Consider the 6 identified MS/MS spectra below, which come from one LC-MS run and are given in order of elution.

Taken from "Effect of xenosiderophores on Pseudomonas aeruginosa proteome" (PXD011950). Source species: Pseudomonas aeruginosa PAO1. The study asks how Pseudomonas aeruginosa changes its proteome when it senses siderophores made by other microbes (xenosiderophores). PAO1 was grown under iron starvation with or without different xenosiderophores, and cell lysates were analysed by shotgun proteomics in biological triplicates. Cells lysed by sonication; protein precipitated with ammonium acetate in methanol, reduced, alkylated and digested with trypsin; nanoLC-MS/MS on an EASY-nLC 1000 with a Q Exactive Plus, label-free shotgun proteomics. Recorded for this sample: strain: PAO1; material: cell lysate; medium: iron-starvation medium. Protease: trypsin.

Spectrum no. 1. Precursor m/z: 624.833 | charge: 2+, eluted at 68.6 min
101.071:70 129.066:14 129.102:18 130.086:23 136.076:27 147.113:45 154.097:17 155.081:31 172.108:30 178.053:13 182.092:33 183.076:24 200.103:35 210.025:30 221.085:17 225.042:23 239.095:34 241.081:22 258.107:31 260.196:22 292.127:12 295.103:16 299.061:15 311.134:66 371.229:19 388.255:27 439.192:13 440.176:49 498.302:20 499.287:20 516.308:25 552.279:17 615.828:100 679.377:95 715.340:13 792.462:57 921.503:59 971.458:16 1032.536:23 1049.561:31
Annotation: y(1) +K 147.11, y(2) +L 260.20, y(3) +Q 388.26, y(4) +Q 516.31, y(5) +Y 679.38, y(6) +L 792.46, y(7) +E 921.50, y(8) +Q 1049.56, b(2) +QA 200.10, y(1)-H2O 129.10, y(1)-NH3 130.09, y(3)-NH3 371.23, y(4)-H2O 498.30, y(4)-NH3 499.29, y(8)-NH3 1032.54, b(2)-H2O 182.09, b(2)-NH3 183.08, b(3)-NH3 311.13, b(4)-H2O 439.19, b(4)-NH3 440.18, b(5)-H2O 552.28, b(6)-H2O 715.34, b(8)-H2O 971.46, a(1) 101.07, a(2) 172.11, precursor-H2O 2+ 615.83, internal-QE 258.11, internal-YQ 292.13, Y immonium 136.08
Call: QAQELYQQLK
Confidence: near certain, 99%
Alternative assignments: n/a
Modifications: none
Calculated monoisotopic mass: 1247.6510 Da
Cleavages seen: 8 of 9

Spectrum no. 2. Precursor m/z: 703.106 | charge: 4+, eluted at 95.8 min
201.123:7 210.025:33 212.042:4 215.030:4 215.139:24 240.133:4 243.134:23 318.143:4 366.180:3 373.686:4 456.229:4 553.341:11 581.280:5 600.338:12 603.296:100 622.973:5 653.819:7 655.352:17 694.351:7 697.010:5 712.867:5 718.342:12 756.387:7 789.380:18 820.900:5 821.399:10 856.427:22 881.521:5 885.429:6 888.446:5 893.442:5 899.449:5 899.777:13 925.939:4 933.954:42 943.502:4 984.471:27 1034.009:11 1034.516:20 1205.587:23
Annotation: y(11) 2+ 655.35, y(12) 2+ +D 712.87, y(13) 2+ +S 756.39, y(14) 2+ +E 820.90, y(15) 2+ +E 885.43, y(16) 2+ +P 933.95, y(16) 3+ 622.97, y(17) 2+ +T 984.47, y(18) 2+ +V 1034.01, y(23) 3+ 856.43, y(24) 3+ +E 899.45, b(2) +IE 243.13, b(9) 943.50, a(2) 215.14, y(24) 3+ 13C 899.78, y(18) 2+ 13C 1034.52
Call: IEGSVEKVTPEESDAYYQVRPLGSR
Confidence: very likely, 90%
Alternative assignments: n/a
Modifications: none
Calculated monoisotopic mass: 2808.3930 Da
Cleavages seen: 10 of 24

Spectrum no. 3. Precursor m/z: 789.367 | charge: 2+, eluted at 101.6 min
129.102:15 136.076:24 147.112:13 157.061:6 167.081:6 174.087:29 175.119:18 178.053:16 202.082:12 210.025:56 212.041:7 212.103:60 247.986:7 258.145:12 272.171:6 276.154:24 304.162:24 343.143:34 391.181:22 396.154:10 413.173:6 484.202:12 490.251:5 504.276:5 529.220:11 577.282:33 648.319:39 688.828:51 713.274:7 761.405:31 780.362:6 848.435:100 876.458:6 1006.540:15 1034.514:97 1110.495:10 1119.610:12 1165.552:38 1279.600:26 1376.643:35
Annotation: y(1) +K 147.11, y(2) +E 276.15, y(3) +D 391.18, y(4) +V 490.25, y(5) +S 577.28, y(6) +A 648.32, y(7) +L 761.41, y(8) +S 848.44, y(9) +W 1034.51, y(10) +M 1165.55, y(11) +N 1279.60, y(12) +P 1376.64, y(12) 2+ 688.83, b(2) +NS 202.08, b(4) +PN 413.17, y(1)-H2O 129.10, y(2)-H2O 258.15, b(4)-NH3 396.15, b(6)-NH3 713.27, a(2) 174.09, precursor-H2O 2+ 780.36, internal-PN 212.10, internal-PNM 343.14, internal-PNMW 529.22
Call: NSPNMWSLASVDEK
Confidence: near certain, 99%
Alternative assignments: n/a
Modifications: none
Calculated monoisotopic mass: 1576.7192 Da
Cleavages seen: 12 of 13

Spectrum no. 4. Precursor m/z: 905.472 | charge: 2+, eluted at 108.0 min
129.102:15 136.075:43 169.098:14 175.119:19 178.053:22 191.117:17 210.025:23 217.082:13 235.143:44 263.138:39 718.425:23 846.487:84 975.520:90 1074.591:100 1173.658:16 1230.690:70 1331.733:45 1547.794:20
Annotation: y(1) +R 175.12, y(6) 718.43, y(8) +GA 846.49, y(9) +E 975.52, y(10) +V 1074.59, y(11) +V 1173.66, y(12) +G 1230.69, y(13) +T 1331.73, y(15) +SE 1547.79, b(2) +YV 263.14, a(2) 235.14, internal-SE 217.08, Y immonium 136.08
Call: YVSETGVVEGASPFLVR
Confidence: near certain, 99%
Alternative assignments: n/a
Modifications: none
Calculated monoisotopic mass: 1808.9309 Da
Cleavages seen: 9 of 16

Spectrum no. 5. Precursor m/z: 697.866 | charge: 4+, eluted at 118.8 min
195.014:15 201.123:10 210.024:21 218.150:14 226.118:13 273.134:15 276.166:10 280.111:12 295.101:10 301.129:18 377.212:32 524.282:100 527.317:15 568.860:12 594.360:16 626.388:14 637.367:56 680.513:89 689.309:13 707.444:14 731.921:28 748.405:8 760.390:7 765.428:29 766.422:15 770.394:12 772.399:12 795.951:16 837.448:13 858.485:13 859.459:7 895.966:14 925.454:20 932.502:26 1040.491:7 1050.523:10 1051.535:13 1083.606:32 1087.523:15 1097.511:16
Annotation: y(2) +TR 276.17, y(3) +T 377.21, y(4) +F 524.28, y(5) +L 637.37, y(6) +Q 765.43, y(7) +C(cam) 925.45, y(8) +D 1040.49, y(9) +G 1097.51, b(5) 527.32, b(6) +V 626.39, b(11) 2+ 568.86, b(14) 2+ +PND 731.92, b(15) 2+ +Q 795.95, b(18) 2+ +TGD 932.50, y(6)-NH3 748.41
Call: VADKLVGALRLPNDQTGDC(cam)QLFTTR
Confidence: near certain, 99%
Alternative assignments: n/a
Modifications: carbamidomethylation on C19
Calculated monoisotopic mass: 2787.4338 Da
Cleavages seen: 13 of 24

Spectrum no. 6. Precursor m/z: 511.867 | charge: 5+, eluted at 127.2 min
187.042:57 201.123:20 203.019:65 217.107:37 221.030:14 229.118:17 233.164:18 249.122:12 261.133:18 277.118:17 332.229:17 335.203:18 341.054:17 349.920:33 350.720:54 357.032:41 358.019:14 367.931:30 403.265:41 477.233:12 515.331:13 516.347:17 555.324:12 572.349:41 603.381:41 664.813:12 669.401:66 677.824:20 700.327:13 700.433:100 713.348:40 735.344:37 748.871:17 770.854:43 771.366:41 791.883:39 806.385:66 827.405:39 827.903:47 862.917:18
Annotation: y(3) +GKK 332.23, y(4) +A 403.27, y(5) +I 516.35, y(6) +S 603.38, y(7) +P 700.43, y(7) 2+ 350.72, b(2) +ID 229.12, b(14) 2+ 791.88, b(15) 2+ +A 827.41, b(16) 2+ +A 862.92, a(2) 201.12, b(15) 2+ 13C 827.90
Call: IDFSQLHQAREDAAAAMPSIAGKK
Confidence: very likely, 90%
Alternative assignments: n/a
Modifications: none
Calculated monoisotopic mass: 2554.2962 Da
Cleavages seen: 9 of 23